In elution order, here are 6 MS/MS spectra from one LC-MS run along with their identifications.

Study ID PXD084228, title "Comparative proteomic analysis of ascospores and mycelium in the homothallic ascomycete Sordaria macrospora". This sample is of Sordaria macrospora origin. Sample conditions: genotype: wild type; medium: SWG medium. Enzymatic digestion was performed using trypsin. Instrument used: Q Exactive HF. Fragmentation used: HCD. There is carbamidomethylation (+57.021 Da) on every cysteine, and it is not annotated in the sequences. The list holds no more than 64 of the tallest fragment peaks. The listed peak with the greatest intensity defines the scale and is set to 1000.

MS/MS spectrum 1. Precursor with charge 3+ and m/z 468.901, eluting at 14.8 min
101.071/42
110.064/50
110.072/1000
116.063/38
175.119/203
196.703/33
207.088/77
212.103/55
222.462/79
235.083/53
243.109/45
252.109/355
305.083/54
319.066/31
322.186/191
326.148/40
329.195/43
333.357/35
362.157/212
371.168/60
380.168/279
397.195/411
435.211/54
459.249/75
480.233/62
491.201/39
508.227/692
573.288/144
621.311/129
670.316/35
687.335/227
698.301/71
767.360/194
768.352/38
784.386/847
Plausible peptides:
* HNQQIPNNHFR (prob. 0.99)
Interpreted peaks:
101.071/42 = Imm-Q
110.064/50 = none
110.072/1000 = Imm-H
116.063/38 = none
175.119/203 = y1+
196.703/33 = none
207.088/77 = none
212.103/55 = internal PN
222.462/79 = none
235.083/53 = b2-NH3+
243.109/45 = internal NQ
252.109/355 = b2+
305.083/54 = none
319.066/31 = none
322.186/191 = y2+
326.148/40 = internal PNN
329.195/43 = none
333.357/35 = none
362.157/212 = b3-H2O+
371.168/60 = internal NQQ
380.168/279 = b3+
397.195/411 = none
435.211/54 = none
459.249/75 = y3+
480.233/62 = a4+
491.201/39 = b4-NH3+
508.227/692 = b4+
573.288/144 = y4+
621.311/129 = b5+
670.316/35 = none
687.335/227 = y5+
698.301/71 = none
767.360/194 = y6-NH3+
768.352/38 = none
784.386/847 = y6+

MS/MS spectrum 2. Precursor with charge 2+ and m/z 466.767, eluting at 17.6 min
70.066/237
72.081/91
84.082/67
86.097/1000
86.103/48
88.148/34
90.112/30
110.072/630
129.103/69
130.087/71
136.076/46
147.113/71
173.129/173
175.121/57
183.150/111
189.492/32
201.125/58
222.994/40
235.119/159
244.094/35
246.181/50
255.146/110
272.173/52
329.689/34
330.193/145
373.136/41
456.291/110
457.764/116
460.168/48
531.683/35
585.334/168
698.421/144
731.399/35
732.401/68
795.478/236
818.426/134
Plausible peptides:
* HPLEALPR (prob. 0.90)
Interpreted peaks:
70.066/237 = Imm-P
72.081/91 = none
84.082/67 = none
86.097/1000 = Imm-L/I
86.103/48 = none
88.148/34 = none
90.112/30 = none
110.072/630 = Imm-H
129.103/69 = none
130.087/71 = none
136.076/46 = none
147.113/71 = none
173.129/173 = none
175.121/57 = y1+
183.150/111 = none
189.492/32 = none
201.125/58 = none
222.994/40 = none
235.119/159 = b2+
244.094/35 = none
246.181/50 = none
255.146/110 = y2-NH3+
272.173/52 = y2+
329.689/34 = none
330.193/145 = b3-H2O+
373.136/41 = none
456.291/110 = y4+
457.764/116 = precursor-H2O++
460.168/48 = none
531.683/35 = none
585.334/168 = y5+
698.421/144 = y6+
731.399/35 = none
732.401/68 = none
795.478/236 = y7+
818.426/134 = none

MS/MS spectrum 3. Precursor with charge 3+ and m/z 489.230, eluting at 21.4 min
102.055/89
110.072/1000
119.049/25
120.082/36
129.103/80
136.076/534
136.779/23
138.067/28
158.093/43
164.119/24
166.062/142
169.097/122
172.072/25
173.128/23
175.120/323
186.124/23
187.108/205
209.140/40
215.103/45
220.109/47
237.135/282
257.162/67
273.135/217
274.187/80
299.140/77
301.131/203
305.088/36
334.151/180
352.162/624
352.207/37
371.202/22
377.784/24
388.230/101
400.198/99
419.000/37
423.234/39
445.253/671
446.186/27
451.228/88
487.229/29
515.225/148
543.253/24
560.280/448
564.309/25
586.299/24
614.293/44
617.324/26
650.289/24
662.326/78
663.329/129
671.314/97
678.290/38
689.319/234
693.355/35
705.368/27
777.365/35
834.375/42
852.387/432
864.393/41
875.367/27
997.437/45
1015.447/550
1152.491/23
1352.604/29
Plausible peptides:
* VDVHYYEDGNVR (prob. 0.99)
Interpreted peaks:
102.055/89 = Imm-E
110.072/1000 = Imm-H
119.049/25 = none
120.082/36 = none
129.103/80 = none
136.076/534 = Imm-Y
136.779/23 = none
138.067/28 = none
158.093/43 = y1-NH3+
164.119/24 = none
166.062/142 = none
169.097/122 = none
172.072/25 = internal GN
173.128/23 = none
175.120/323 = y1+
186.124/23 = none
187.108/205 = a2+
209.140/40 = internal VH-CO
215.103/45 = b2+
220.109/47 = none
237.135/282 = internal VH
257.162/67 = y2-NH3+
273.135/217 = internal HY-CO
274.187/80 = y2+
299.140/77 = none
301.131/203 = internal HY
305.088/36 = none
334.151/180 = none
352.162/624 = internal DVH
352.207/37 = none
371.202/22 = y3-NH3+
377.784/24 = none
388.230/101 = y3+
400.198/99 = internal VHY
419.000/37 = none
423.234/39 = a4+
445.253/671 = y4+
446.186/27 = none
451.228/88 = b4+
487.229/29 = none
515.225/148 = internal DVHY
543.253/24 = y5-NH3+
560.280/448 = y5+
564.309/25 = none
586.299/24 = a5+
614.293/44 = b5+
617.324/26 = none
650.289/24 = none
662.326/78 = none
663.329/129 = none
671.314/97 = y6-H2O+
678.290/38 = none
689.319/234 = y6+
693.355/35 = none
705.368/27 = none
777.365/35 = b6+
834.375/42 = y7-H2O+
852.387/432 = y7+
864.393/41 = none
875.367/27 = none
997.437/45 = y8-H2O+
1015.447/550 = y8+
1152.491/23 = y9+
1352.604/29 = none

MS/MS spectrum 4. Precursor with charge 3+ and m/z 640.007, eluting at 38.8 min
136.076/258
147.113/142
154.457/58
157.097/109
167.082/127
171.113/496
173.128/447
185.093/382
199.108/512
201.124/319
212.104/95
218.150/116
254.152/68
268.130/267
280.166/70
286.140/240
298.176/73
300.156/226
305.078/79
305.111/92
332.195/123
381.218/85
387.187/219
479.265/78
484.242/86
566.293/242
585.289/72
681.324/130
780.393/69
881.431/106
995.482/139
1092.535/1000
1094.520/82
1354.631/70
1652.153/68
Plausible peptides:
* TPSLADIKPNTVDSFNAK (prob. 0.99)
Interpreted peaks:
136.076/258 = none
147.113/142 = y1+
154.457/58 = none
157.097/109 = internal PS-CO
167.082/127 = internal PS-H2O
171.113/496 = a2+
173.128/447 = none
185.093/382 = internal PS
199.108/512 = b2+
201.124/319 = y2-NH3+
212.104/95 = internal PN
218.150/116 = y2+
254.152/68 = none
268.130/267 = b3-H2O+
280.166/70 = internal PSL-H2O
286.140/240 = b3+
298.176/73 = internal PSL
300.156/226 = internal LAD
305.078/79 = none
305.111/92 = none
332.195/123 = y3+
381.218/85 = b4-H2O+
387.187/219 = internal SLAD
479.265/78 = y4+
484.242/86 = internal PSLAD
566.293/242 = y5+
585.289/72 = b6+
681.324/130 = y6+
780.393/69 = y7+
881.431/106 = y8+
995.482/139 = y9+
1092.535/1000 = y10+
1094.520/82 = none
1354.631/70 = none
1652.153/68 = none

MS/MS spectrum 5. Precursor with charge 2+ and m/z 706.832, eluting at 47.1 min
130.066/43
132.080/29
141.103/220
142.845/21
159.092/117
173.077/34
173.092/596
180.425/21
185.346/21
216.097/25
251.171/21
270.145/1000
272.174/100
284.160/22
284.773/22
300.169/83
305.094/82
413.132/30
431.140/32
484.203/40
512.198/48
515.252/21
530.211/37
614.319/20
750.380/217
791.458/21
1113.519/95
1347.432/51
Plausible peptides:
* EADDVVDASQLPPG (prob. 0.90)
Interpreted peaks:
130.066/43 = none
132.080/29 = none
141.103/220 = none
142.845/21 = none
159.092/117 = none
173.077/34 = none
173.092/596 = y2+
180.425/21 = none
185.346/21 = none
216.097/25 = internal SQ
251.171/21 = none
270.145/1000 = y3+
272.174/100 = none
284.160/22 = none
284.773/22 = none
300.169/83 = none
305.094/82 = none
413.132/30 = b4-H2O+
431.140/32 = b4+
484.203/40 = none
512.198/48 = b5-H2O+
515.252/21 = none
530.211/37 = b5+
614.319/20 = none
750.380/217 = none
791.458/21 = none
1113.519/95 = none
1347.432/51 = none

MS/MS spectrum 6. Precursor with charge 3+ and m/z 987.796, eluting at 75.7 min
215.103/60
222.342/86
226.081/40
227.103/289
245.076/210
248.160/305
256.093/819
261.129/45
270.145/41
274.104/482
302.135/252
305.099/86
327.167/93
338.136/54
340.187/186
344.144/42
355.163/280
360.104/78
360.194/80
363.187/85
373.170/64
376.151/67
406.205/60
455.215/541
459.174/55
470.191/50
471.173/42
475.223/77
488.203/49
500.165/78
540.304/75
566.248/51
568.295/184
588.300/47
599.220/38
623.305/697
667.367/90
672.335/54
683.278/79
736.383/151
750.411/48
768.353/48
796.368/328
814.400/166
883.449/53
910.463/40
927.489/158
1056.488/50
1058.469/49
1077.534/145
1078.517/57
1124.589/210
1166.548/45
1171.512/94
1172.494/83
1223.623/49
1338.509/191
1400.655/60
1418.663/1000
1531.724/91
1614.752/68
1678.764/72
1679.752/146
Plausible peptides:
* DASVDEPELDLVM(+15.99)IPEDGHFLPYDTK (prob. 0.90)
Interpreted peaks:
215.103/60 = internal VD
222.342/86 = none
226.081/40 = none
227.103/289 = internal EP
245.076/210 = internal DE
248.160/305 = y2+
256.093/819 = b3-H2O+
261.129/45 = none
270.145/41 = none
274.104/482 = b3+
302.135/252 = internal SVD
305.099/86 = none
327.167/93 = none
338.136/54 = none
340.187/186 = internal PEL
344.144/42 = internal VDE
355.163/280 = b4-H2O+
360.104/78 = none
360.194/80 = internal LVM(+15.99)
363.187/85 = y3+
373.170/64 = b4+
376.151/67 = internal PYD
406.205/60 = none
455.215/541 = internal PELD
459.174/55 = none
470.191/50 = b5-H2O+
471.173/42 = internal DEPE
475.223/77 = internal DLVM(+15.99)
488.203/49 = b5+
500.165/78 = none
540.304/75 = none
566.248/51 = none
568.295/184 = internal PELDL
588.300/47 = none
599.220/38 = b6-H2O+
623.305/697 = y5+
667.367/90 = internal PELDLV
672.335/54 = none
683.278/79 = internal PEDGHF
736.383/151 = y6+
750.411/48 = none
768.353/48 = none
796.368/328 = none
814.400/166 = none
883.449/53 = y7+
910.463/40 = none
927.489/158 = none
1056.488/50 = none
1058.469/49 = none
1077.534/145 = y9+
1078.517/57 = none
1124.589/210 = none
1166.548/45 = none
1171.512/94 = none
1172.494/83 = none
1223.623/49 = none
1338.509/191 = none
1400.655/60 = y12-H2O+
1418.663/1000 = y12+
1531.724/91 = y13+
1614.752/68 = none
1678.764/72 = y14+
1679.752/146 = none